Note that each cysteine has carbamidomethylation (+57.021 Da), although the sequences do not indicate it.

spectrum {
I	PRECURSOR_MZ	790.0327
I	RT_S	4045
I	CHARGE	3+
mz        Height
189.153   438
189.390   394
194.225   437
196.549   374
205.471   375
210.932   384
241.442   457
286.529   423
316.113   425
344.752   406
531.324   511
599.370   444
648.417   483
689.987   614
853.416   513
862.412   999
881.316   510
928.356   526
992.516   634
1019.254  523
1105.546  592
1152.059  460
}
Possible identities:
1. ADEESLPEQTYKDESDAATLR (prob. 60%)
2. another sequence or form (prob. 40%)
Identified fragments: 316.11 b3, 531.32 y5, 853.42 y15-18^2, 862.41 y8, 1105.55 y10

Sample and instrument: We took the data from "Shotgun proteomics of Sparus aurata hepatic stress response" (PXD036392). The material is from Sparus aurata. Label-free shotgun proteomics of gilthead seabream liver to characterise the hepatic stress response. Three separate trials (overcrowding, repeated net handling with air exposure, and hypoxia) each compared a control group with a challenged group in triplicate tanks, with two fish sampled per tank. The digestion used trypsin. The peptides were measured on Q Exactive.